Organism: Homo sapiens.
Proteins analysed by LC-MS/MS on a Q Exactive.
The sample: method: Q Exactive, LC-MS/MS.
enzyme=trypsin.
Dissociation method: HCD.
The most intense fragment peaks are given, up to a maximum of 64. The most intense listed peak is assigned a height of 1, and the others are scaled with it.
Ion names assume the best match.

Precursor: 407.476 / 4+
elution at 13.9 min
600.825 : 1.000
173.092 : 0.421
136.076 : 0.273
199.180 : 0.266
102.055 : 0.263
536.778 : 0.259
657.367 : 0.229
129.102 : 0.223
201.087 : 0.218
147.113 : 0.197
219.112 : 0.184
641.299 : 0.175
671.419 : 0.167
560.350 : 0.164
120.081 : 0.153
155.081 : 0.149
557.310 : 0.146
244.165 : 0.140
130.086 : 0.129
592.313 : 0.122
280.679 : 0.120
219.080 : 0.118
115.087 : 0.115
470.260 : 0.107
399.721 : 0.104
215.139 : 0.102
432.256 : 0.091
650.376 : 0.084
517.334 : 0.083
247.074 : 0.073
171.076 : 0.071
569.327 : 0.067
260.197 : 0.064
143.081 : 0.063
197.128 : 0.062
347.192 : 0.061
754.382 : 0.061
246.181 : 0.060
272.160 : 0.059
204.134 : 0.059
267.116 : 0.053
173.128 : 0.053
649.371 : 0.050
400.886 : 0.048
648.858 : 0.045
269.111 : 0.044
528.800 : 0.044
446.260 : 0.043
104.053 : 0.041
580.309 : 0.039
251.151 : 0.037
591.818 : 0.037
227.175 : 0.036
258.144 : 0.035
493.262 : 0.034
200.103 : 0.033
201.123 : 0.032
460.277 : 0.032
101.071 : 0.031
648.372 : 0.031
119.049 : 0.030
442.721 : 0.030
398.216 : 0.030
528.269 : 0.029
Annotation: 147.113 is y1 | 204.134 is y2 | 560.350 is y5 | 280.679 is y5^2 | 528.800 is y9^2 | 557.310 is y10^2 | 600.825 is y11^2 | 400.886 is y11^3 | 657.367 is y12^2 | 201.087 is b2 | 129.102 is y1-18 | 130.086 is y1-17 | 591.818 is y11-18^2 | 592.313 is y11-17^2 | 648.858 is y12-17^2 | 173.092 is a2 | 155.081 is internal GP | 173.128 is internal IS-28 | 199.180 is internal LI-28 | 201.123 is internal IS | 227.175 is internal LI | 258.144 is internal ISG | 398.216 is internal SGPR | 101.071 is Imm-Q | 102.055 is Imm-E
Candidate sequences:
  AELISGPRQDSRIGK, 90%
Molecular formula: C68H119N23O23 | Theoretical neutral mass: 1625.8849 Da | Cleavages seen: 8 of 14 | Protein: Vitamin K-dependent gamma-carboxylase (GGCX, P38435) | Protein positions: 22-36 | Taxon: Homo sapiens | Neutral mass: 1625.875 Da | Order not shown by the fragments: A1-E2, P7-D10, S11-I13